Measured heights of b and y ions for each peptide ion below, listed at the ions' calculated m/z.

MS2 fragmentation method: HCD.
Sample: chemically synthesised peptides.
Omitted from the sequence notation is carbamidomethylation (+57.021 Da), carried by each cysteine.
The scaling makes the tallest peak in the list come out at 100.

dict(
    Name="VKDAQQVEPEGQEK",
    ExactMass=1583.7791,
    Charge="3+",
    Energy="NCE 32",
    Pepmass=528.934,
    ms2=[(147.113, 9, "y1"), (228.171, 3, "b2"), (271.650, 3, "b5^2"), (276.155, 3, "y2"), (335.680, 14, "b6^2"), (344.169, 40, "y6^2"), (385.214, 5, "b7^2"), (461.235, 18, "y4"), (542.293, 8, "b5"), (590.278, 10, "y5"), (591.293, 3, "b11^2"), (670.352, 35, "b6"), (687.331, 100, "y6"), (743.363, 4, "y13^2"), (769.420, 14, "b7"), (816.373, 20, "y7"), (898.463, 3, "b8"), (915.442, 3, "y8")]
)

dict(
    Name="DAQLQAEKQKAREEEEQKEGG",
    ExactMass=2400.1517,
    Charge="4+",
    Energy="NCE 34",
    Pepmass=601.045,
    ms2=[(133.061, 14, "y2"), (187.071, 100, "b2"), (262.103, 9, "y3"), (315.130, 49, "b3"), (324.153, 1, "y6^2"), (390.198, 23, "y4"), (428.214, 8, "b4"), (463.892, 1, "y12^3"), (506.578, 1, "y13^3"), (518.257, 9, "y5"), (549.276, 19, "y14^3"), (556.273, 3, "b5"), (592.290, 16, "y15^3"), (595.768, 3, "y10^2"), (615.969, 42, "y16^3"), (627.310, 2, "b6"), (628.641, 3, "b16^3"), (631.286, 12, "y11^2"), (647.299, 17, "y6"), (658.656, 43, "y17^3"), (671.328, 6, "b17^3"), (695.334, 18, "y12^2"), (696.350, 98, "y18^3"), (714.026, 2, "b18^3"), (739.036, 28, "y19^3"), (757.040, 3, "b19^3"), (759.363, 11, "y13^2"), (762.716, 2, "y20^3"), (813.416, 2, "b14^2"), (823.411, 10, "y14^2"), (887.932, 7, "y15^2"), (923.451, 22, "y16^2"), (987.480, 8, "y17^2"), (1006.488, 1, "b17^2")]
)

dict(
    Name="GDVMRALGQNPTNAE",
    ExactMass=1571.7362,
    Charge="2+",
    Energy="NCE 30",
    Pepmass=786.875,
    ms2=[(148.060, 20, "y1"), (219.098, 8, "y2"), (272.124, 7, "b3"), (333.140, 6, "y3"), (521.759, 8, "b10^2"), (531.241, 37, "y5"), (559.266, 10, "b5"), (630.303, 16, "b6"), (645.284, 7, "y6"), (713.349, 20, "b14^2"), (743.387, 45, "b7"), (800.408, 11, "b8"), (928.467, 32, "b9"), (1042.510, 100, "b10"), (1240.610, 8, "b12")]
)

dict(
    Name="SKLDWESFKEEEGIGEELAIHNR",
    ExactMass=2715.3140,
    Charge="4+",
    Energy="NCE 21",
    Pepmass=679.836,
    ms2=[(213.614, 3, "y3^2"), (216.134, 35, "b2"), (270.156, 6, "y4^2"), (289.162, 5, "y2"), (305.675, 4, "y5^2"), (329.218, 4, "b3"), (362.217, 6, "y6^2"), (426.221, 19, "y3"), (426.738, 3, "y7^2"), (444.245, 9, "b4"), (519.770, 7, "y9^2"), (539.305, 16, "y4"), (561.285, 4, "b9^2"), (576.312, 4, "y10^2"), (604.823, 4, "y11^2"), (610.342, 21, "y5"), (625.806, 5, "b10^2"), (653.325, 13, "y17^3"), (665.306, 6, "b17^3"), (669.344, 15, "y12^2"), (690.328, 4, "b11^2"), (696.340, 6, "y18^3"), (703.000, 4, "b18^3"), (723.426, 5, "y6"), (726.679, 4, "b19^3"), (733.865, 5, "y13^2"), (754.849, 4, "b12^2"), (758.366, 18, "y19^3"), (759.367, 11, "b6"), (783.360, 5, "b13^2"), (796.708, 21, "y20^3"), (798.387, 7, "y14^2"), (810.060, 8, "b21^3"), (834.403, 100, "y21^3"), (839.902, 10, "b14^2"), (868.412, 5, "b15^2"), (932.934, 6, "b16^2"), (997.455, 23, "b17^2"), (1053.997, 8, "b18^2"), (1089.516, 10, "b19^2")]
)

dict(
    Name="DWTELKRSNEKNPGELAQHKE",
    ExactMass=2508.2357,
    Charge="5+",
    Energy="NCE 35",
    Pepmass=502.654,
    ms2=[(148.060, 52, "y1"), (181.096, 2, "y4^3"), (207.111, 7, "y3^2"), (271.140, 4, "y4^2"), (276.155, 59, "y2"), (302.114, 51, "b2"), (306.659, 20, "y5^2"), (336.842, 43, "y9^3"), (363.201, 31, "y6^2"), (374.856, 1, "y10^3"), (403.161, 4, "b3"), (413.214, 59, "y3"), (417.554, 1, "y11^3"), (427.722, 4, "y7^2"), (456.233, 20, "y8^2"), (460.569, 4, "y12^3"), (501.251, 3, "b12^3"), (504.759, 100, "y9^2"), (508.762, 1, "b8^2"), (541.273, 26, "y4"), (552.609, 2, "b14^3"), (561.781, 11, "y10^2"), (579.627, 4, "y15^3"), (612.310, 49, "y5"), (622.326, 9, "y16^3"), (625.828, 4, "y11^2"), (633.318, 10, "b16^3"), (660.020, 20, "y17^3"), (690.349, 3, "y12^2"), (694.352, 16, "b11^2"), (703.035, 4, "y18^3"), (725.394, 23, "y6"), (736.717, 2, "y19^3"), (751.373, 4, "b12^2"), (854.437, 8, "y7"), (911.458, 11, "y8"), (1008.511, 10, "y9")]
)

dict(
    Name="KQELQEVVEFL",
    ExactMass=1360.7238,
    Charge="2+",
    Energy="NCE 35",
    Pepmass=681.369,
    ms2=[(132.102, 41, "y1"), (257.161, 7, "b2"), (279.170, 100, "y2"), (314.177, 4, "b5^2"), (378.698, 20, "b6^2"), (386.203, 9, "b3"), (408.213, 4, "y3"), (428.232, 11, "b7^2"), (477.766, 3, "b8^2"), (499.287, 12, "b4"), (507.281, 1, "y4"), (627.346, 17, "b5"), (756.389, 68, "b6"), (855.457, 78, "b7"), (954.525, 41, "b8"), (1083.568, 47, "b9"), (1230.636, 2, "b10")]
)

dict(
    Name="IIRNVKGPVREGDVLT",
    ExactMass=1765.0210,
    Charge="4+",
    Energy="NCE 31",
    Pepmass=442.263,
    ms2=[(120.066, 29, "y1"), (227.175, 1, "b2"), (233.150, 1, "y2"), (298.698, 1, "b5^2"), (362.745, 3, "b6^2"), (383.277, 1, "b3"), (391.256, 3, "b7^2"), (478.944, 97, "b13^3"), (497.319, 3, "b4"), (511.967, 10, "b14^3"), (549.662, 1, "b15^3"), (567.367, 1, "b10^2"), (596.388, 6, "b5"), (717.912, 100, "b13^2"), (724.483, 4, "b6"), (767.447, 32, "b14^2")]
)

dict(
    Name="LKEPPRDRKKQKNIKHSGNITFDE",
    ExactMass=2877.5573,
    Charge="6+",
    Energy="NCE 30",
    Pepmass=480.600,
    ms2=[(148.060, 100, "y1"), (242.186, 11, "b2"), (371.229, 11, "b3"), (496.785, 2, "b8^2"), (502.307, 3, "b12^3"), (540.322, 7, "b13^3"), (560.833, 35, "b9^2"), (565.334, 44, "b5"), (578.016, 5, "b14^3"), (620.715, 7, "b15^3"), (624.880, 2, "b10^2"), (695.411, 6, "b17^3"), (714.419, 4, "b18^3"), (752.433, 84, "b19^3"), (790.128, 20, "b20^3"), (823.810, 4, "b21^3"), (866.521, 2, "b14^2"), (930.568, 3, "b15^2")]
)

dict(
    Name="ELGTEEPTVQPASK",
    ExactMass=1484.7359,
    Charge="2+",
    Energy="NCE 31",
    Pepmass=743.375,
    ms2=[(147.113, 3, "y1"), (234.145, 10, "y2"), (243.134, 9, "b2"), (300.155, 3, "b3"), (305.182, 5, "y3"), (401.203, 3, "b4"), (402.235, 80, "y4"), (414.235, 10, "y8^2"), (530.293, 10, "y5"), (629.362, 6, "y6"), (659.288, 3, "b6"), (730.409, 6, "y7"), (827.462, 100, "y8"), (956.505, 25, "y9"), (1085.547, 15, "y10"), (1186.595, 4, "y11"), (1243.616, 16, "y12")]
)